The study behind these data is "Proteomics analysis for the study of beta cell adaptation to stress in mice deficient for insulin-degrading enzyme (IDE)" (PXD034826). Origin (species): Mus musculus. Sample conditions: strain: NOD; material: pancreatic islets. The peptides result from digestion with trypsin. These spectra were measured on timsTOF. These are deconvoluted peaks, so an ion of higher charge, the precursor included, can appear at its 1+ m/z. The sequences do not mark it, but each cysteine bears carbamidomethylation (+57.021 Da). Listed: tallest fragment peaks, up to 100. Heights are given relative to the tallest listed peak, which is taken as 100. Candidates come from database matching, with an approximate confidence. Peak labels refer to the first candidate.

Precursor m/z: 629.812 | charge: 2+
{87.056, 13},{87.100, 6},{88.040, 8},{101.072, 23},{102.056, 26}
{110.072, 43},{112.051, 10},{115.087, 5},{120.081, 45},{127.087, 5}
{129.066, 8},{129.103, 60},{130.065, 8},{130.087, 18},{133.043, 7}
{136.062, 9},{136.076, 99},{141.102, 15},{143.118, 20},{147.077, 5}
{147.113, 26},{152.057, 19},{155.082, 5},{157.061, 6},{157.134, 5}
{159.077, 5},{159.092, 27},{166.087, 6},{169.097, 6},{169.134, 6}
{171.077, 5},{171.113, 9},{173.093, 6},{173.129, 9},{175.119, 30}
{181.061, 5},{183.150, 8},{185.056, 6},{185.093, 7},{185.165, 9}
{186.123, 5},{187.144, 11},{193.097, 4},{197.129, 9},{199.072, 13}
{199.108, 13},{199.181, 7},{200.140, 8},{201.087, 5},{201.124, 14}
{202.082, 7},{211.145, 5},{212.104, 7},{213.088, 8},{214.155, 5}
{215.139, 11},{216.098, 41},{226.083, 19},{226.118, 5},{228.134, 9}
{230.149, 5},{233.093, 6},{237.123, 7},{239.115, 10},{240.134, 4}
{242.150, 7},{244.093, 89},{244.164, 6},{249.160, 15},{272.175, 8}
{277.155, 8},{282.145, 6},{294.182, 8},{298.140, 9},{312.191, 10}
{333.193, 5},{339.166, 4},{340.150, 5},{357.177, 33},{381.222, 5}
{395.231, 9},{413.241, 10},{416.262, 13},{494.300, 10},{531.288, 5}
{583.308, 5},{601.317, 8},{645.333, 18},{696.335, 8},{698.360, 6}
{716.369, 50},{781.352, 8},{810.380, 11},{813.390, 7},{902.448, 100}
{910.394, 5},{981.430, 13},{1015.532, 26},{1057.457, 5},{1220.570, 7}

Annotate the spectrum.
y1: 175.119
y3: 416.262
y4: 531.288
y5: 645.333
y6: 716.369
y7: 902.448
y8: 1015.532
b2: 244.093
b3: 357.177
y6-H2O: 698.360
b2-H2O: 226.083
b3-H2O: 339.166
b3-NH3: 340.150
a1: 87.056
a2: 216.098
imm(D): 88.040
imm(Q): 101.072
imm(E): 102.056
imm(W): 159.092

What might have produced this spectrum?
NEIWANDQIR 99%

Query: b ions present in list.
b2 and b3.